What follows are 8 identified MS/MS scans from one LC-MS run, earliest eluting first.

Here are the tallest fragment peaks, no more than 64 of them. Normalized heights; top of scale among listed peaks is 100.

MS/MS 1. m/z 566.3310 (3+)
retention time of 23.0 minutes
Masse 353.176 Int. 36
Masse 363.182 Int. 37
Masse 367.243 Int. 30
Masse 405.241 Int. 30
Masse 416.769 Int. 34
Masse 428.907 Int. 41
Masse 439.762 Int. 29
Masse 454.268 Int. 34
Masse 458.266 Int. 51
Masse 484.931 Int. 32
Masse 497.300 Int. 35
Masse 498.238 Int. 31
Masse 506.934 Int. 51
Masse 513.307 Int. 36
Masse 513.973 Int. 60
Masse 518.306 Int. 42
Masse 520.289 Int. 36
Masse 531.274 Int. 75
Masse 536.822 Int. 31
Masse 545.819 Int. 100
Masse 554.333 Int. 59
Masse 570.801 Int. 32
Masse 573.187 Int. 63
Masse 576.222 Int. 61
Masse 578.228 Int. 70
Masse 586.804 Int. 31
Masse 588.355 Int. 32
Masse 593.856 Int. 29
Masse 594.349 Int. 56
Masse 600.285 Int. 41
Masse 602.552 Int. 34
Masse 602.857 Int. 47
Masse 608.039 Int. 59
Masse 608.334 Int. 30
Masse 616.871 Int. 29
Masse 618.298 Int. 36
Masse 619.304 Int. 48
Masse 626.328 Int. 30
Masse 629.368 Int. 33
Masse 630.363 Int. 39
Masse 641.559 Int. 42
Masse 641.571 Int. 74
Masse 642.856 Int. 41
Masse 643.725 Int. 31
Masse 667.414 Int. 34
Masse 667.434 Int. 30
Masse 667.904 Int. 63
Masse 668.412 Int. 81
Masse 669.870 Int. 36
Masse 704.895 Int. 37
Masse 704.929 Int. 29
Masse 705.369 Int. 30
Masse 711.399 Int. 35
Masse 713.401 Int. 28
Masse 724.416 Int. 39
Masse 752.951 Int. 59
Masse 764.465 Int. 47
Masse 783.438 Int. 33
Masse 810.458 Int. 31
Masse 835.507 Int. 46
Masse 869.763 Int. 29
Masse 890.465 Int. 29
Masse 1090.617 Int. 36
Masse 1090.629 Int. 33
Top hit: GHPAPASPAKEKIPAIL (0.90)
Intensity explained: 12%
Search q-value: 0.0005
Ions assigned: 531.274 (b6), 667.904 (y13++), 642.856 (b13++), 600.285 (b7-H2O), 363.182 (b4), 618.298 (b7), 783.438 (b16++)

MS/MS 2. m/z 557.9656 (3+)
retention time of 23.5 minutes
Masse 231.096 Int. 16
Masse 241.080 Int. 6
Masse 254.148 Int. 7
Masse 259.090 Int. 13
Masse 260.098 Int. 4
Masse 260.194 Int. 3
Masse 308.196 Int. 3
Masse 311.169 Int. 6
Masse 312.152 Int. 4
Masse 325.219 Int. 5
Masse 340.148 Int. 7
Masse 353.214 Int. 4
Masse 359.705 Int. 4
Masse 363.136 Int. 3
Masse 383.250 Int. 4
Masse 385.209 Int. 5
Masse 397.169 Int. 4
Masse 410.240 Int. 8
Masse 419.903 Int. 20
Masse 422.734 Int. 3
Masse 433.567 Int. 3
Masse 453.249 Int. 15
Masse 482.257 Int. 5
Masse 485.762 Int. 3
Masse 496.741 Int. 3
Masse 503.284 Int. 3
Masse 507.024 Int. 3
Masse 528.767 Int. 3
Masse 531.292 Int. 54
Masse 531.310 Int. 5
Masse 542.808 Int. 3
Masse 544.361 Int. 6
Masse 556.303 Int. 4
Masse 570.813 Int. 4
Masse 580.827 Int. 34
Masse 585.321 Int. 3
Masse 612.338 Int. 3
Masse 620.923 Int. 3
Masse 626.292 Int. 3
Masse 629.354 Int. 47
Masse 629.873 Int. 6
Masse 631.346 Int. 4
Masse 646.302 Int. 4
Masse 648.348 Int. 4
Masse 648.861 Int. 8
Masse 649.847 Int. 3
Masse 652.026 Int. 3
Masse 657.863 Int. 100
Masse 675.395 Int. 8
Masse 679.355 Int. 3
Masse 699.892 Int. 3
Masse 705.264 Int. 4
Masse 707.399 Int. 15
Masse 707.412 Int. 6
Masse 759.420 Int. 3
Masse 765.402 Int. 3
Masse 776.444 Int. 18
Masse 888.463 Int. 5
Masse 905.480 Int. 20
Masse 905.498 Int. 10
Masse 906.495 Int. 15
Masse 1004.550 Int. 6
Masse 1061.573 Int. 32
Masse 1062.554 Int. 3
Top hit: EEVGPVGVETMRQLK (0.99)
Intensity explained: 70%
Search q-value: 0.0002
Ions assigned: 657.863 (y12++), 531.292 (y9++), 629.354 (y11++), 580.827 (y10++), 1061.573 (y9), 905.480 (y7), 776.444 (y6), 231.096 (a2), 707.399 (y13++), 453.249 (y7++), 259.090 (b2), 648.861 (y12-H2O++), 675.395 (y5), 254.148 (internal-VGP), 340.148 (b3-H2O), 311.169 (internal-GPVG), 1004.550 (y8), 241.080 (b2-H2O), 544.361 (y4), 385.209 (internal-VGVE), 888.463 (y7-NH3), 397.169 (b4-H2O), 260.194 (y2), 759.420 (y6-NH3)

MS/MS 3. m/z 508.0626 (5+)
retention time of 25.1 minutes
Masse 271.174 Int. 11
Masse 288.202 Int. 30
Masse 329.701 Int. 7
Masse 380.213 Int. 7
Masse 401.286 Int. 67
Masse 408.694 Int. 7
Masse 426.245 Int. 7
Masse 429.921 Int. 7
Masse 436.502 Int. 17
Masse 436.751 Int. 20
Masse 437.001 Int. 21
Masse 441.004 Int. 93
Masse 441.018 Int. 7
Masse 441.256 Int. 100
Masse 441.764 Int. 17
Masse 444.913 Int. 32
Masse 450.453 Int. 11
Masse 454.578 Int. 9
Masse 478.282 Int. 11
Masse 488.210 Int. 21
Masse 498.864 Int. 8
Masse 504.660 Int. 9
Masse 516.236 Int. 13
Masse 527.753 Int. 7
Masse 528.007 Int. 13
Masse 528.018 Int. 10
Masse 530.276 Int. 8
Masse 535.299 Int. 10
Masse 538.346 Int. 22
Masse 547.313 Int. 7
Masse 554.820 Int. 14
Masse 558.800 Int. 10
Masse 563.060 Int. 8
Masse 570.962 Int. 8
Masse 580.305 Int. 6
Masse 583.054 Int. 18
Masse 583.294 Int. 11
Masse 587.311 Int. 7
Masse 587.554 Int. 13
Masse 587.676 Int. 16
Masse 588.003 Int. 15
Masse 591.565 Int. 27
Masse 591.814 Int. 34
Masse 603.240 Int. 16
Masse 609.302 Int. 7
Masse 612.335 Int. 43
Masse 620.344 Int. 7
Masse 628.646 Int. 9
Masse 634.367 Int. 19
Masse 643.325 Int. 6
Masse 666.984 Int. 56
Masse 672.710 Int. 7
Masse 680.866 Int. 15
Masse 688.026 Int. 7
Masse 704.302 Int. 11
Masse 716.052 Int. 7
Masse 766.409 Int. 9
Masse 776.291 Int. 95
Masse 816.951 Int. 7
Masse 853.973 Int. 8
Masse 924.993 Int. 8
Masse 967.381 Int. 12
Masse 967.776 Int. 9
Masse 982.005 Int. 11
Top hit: [+42.0106]-MDSERDVRAQLQRAGQDHLLR (0.90)
Intensity explained: 30%
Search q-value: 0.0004
Ions assigned: 776.291 (b6), 401.286 (y3), 666.984 (b17+++), 288.202 (y2), 538.346 (y4), 488.210 (internal-DSER), 587.676 (y15+++), 516.236 (b8++), 271.174 (y2-NH3), 504.660 (precursor-NH3^5), 628.646 (b16+++)

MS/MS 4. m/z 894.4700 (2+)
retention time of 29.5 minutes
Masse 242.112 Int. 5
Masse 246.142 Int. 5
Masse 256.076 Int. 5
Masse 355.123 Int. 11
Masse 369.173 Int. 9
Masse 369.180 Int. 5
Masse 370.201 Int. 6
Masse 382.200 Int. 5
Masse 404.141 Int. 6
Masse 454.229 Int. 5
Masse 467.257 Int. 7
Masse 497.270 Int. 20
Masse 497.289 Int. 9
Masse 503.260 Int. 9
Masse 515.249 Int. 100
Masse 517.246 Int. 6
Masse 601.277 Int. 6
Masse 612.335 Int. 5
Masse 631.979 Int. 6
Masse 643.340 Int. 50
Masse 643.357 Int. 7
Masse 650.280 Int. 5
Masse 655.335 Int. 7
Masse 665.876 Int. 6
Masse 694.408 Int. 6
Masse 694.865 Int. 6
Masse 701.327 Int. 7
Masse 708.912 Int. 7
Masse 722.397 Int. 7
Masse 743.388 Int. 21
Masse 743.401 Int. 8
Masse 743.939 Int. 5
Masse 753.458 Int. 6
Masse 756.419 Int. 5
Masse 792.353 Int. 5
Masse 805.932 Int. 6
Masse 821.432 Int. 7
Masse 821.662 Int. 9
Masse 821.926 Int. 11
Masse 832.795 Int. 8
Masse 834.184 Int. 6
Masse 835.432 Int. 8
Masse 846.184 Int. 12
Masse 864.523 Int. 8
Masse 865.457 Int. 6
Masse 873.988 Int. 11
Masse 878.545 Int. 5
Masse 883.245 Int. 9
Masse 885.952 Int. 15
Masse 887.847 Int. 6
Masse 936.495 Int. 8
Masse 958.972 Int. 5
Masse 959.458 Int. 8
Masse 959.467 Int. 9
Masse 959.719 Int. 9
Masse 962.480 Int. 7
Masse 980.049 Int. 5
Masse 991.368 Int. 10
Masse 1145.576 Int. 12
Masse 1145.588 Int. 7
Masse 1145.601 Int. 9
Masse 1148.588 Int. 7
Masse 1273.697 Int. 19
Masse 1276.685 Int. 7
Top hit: [+42.0106]-ANSERTFIAIKPDGVQ (0.90)
Intensity explained: 38%
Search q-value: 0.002
Ions assigned: 515.249 (y5), 643.340 (y6), 743.388 (b13++), 1273.697 (b11), 885.952 (precursor-NH3++), 1145.601 (b10), 701.327 (b6), 821.432 (b15++), 756.419 (y7), 246.142 (y2), 369.180 (internal-PDGV)

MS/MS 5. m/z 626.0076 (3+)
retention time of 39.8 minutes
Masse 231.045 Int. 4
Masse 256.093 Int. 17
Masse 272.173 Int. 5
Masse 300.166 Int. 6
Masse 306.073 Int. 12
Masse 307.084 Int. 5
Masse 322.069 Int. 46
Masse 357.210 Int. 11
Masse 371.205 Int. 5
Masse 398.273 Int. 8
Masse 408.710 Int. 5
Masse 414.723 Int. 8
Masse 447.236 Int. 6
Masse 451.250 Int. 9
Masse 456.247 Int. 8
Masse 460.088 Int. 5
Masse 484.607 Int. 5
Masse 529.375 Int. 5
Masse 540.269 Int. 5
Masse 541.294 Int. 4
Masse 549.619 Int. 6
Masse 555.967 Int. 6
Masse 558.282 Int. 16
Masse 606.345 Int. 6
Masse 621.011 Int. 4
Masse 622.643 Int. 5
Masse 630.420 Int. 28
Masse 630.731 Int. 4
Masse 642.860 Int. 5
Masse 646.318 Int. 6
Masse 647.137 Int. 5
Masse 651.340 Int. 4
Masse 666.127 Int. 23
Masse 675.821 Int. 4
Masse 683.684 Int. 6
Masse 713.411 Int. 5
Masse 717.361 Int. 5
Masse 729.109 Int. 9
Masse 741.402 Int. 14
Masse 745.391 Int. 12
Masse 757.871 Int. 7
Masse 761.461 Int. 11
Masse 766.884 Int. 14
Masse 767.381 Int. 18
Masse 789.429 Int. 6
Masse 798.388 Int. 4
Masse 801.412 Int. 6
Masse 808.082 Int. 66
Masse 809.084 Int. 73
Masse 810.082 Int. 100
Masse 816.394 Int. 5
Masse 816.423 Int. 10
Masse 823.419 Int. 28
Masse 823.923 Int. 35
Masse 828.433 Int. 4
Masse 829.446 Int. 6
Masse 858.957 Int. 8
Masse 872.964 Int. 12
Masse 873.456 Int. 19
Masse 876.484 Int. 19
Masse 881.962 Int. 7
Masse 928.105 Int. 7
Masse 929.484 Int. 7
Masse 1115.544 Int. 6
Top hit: LWDRGLSTADMTKGLVL (0.99)
Intensity explained: 35%
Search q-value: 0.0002
Ions assigned: 823.923 (b15++ isotope), 823.419 (b15++), 630.420 (y6), 876.484 (y8), 873.456 (y16-NH3++), 767.381 (b14++ isotope), 558.282 (b10++), 741.402 (b6), 766.884 (b14++), 872.964 (b16++), 761.461 (y7), 414.723 (b7++), 456.247 (b8-H2O++), 398.273 (internal-KGLV), 929.484 (b8), 757.871 (b14-H2O++), 881.962 (y16++), 300.166 (b2), 1115.544 (b10), 713.411 (a6), 371.205 (b6++), 272.173 (a2), 529.375 (y5), 828.433 (b7)

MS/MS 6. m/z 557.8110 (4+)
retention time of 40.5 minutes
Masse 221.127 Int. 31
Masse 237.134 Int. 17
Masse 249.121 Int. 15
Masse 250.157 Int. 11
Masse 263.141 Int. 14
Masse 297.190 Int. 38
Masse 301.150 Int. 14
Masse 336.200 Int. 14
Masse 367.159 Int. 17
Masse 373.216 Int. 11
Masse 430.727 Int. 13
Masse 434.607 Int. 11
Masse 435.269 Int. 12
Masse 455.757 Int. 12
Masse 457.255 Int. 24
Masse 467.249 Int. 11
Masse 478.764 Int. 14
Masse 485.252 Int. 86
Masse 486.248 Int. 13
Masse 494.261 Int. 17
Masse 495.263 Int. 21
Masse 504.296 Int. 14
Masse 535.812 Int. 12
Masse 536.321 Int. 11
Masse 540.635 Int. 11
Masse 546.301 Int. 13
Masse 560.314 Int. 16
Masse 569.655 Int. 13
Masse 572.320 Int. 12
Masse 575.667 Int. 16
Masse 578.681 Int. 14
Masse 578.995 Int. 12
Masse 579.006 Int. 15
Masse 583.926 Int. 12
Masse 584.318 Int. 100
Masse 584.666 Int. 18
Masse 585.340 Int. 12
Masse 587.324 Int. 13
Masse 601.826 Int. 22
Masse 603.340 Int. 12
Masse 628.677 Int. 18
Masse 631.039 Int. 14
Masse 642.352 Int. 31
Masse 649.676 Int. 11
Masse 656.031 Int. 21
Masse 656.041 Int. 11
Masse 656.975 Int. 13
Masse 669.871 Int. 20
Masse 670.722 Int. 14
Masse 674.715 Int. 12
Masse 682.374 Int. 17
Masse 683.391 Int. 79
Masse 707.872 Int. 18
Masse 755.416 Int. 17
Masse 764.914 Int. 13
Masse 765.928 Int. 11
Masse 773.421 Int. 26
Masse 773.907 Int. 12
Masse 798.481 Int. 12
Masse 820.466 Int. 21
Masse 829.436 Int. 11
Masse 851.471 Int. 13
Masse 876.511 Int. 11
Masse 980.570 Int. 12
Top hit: TFVHVVPAKPEGTFKLVDML (0.90)
Intensity explained: 46%
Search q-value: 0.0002
Ions assigned: 584.318 (b5), 485.252 (b4), 683.391 (b6), 297.190 (internal-PAK), 221.127 (a2), 773.421 (y14++), 457.255 (a4), 656.031 (b18+++), 584.666 (b16+++), 682.374 (b13++), 249.121 (b2), 263.141 (y2), 764.914 (y14-NH3++), 851.471 (b8), 603.340 (b11++), 435.269 (internal-VHVV), 572.320 (y5-H2O), 876.511 (b16++), 467.249 (b4-H2O)

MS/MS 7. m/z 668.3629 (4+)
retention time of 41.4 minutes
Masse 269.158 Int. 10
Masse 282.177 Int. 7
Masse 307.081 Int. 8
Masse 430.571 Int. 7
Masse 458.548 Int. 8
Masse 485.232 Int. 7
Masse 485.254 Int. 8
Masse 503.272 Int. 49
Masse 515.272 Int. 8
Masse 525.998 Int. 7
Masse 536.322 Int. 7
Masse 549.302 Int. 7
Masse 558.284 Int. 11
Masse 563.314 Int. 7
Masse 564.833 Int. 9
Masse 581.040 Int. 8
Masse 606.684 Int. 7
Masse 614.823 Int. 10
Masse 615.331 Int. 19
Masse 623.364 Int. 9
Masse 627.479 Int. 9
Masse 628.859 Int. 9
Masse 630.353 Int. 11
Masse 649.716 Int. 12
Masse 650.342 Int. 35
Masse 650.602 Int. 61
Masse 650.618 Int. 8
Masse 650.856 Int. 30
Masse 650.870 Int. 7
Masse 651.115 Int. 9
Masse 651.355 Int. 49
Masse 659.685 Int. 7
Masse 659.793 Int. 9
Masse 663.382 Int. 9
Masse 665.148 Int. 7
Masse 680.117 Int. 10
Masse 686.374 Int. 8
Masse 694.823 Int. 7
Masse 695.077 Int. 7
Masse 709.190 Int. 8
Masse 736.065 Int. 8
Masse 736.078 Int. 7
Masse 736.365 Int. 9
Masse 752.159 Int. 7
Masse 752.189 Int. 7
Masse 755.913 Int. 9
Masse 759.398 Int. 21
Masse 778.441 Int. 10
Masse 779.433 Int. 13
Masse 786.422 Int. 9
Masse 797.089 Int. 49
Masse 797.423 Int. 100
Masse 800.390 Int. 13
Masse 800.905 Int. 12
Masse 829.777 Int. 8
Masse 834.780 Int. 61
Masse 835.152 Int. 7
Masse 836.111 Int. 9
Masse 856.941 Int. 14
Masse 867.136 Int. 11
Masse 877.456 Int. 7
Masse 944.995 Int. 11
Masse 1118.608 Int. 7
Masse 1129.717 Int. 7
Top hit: APIIYRMLLQQDLSSYKFPHLH (0.99)
Intensity explained: 55%
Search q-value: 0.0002
Ions assigned: 797.423 (y19+++ isotope), 650.602 (y21++++), 834.780 (y20+++), 503.272 (y4), 797.089 (y19+++), 650.342 (y5), 650.856 (y21++++ isotope), 759.398 (y18+++), 856.941 (y14++), 800.390 (y13++), 558.284 (y9++), 867.136 (y21+++), 614.823 (y10++), 269.158 (y2), 778.441 (y6), 736.365 (y12++), 536.322 (b9++), 485.232 (internal-LQQD), 282.177 (b3)

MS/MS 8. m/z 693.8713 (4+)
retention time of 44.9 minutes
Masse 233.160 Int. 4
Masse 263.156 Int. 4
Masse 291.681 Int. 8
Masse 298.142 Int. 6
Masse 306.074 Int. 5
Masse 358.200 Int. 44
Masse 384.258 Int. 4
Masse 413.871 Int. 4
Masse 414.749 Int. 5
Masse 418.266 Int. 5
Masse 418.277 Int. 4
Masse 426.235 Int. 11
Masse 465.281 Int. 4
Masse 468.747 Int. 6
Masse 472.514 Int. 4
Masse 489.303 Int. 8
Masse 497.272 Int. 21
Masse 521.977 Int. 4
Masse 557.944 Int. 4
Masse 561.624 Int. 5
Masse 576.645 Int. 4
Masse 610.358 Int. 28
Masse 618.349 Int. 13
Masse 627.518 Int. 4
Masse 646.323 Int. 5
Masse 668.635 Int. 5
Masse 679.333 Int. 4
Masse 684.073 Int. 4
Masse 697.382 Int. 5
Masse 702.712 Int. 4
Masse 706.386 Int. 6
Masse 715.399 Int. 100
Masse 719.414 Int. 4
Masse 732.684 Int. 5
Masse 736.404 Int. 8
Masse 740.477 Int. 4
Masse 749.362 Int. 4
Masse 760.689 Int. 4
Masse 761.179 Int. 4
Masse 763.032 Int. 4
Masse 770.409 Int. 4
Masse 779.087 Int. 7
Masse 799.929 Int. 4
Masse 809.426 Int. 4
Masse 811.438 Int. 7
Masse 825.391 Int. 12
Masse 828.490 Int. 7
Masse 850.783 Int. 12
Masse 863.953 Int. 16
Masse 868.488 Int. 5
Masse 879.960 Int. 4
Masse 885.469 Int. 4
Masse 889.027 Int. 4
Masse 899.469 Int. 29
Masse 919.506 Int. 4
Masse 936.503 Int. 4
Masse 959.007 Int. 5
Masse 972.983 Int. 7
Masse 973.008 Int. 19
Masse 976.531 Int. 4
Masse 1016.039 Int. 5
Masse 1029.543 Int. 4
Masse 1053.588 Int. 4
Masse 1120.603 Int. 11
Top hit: TLLHSQQQLAKYWEAFLPEAKAIS (0.90)
Intensity explained: 64%
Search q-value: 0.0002
Ions assigned: 715.399 (y7), 358.200 (y7++), 899.469 (b15++), 610.358 (internal-PEAKAI), 497.272 (internal-PEAKA), 973.008 (b16++), 863.953 (b14++), 618.349 (y6), 426.235 (internal-PEAK), 1120.603 (b10), 489.303 (y5), 828.490 (y8), 706.386 (b12++), 298.142 (internal-PEA), 468.747 (b8++), 418.266 (y4), 697.382 (y7-H2O), 414.749 (y8++), 1029.543 (b17++), 936.503 (b8), 384.258 (internal-AKAI), 465.281 (b4)

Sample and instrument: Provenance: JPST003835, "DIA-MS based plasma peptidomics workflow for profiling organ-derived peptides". This one is from Mus musculus. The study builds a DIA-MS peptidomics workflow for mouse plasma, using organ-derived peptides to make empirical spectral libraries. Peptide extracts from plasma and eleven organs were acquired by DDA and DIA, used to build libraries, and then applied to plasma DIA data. There was no protease digestion in this experiment. Instrument | timsTOF HT.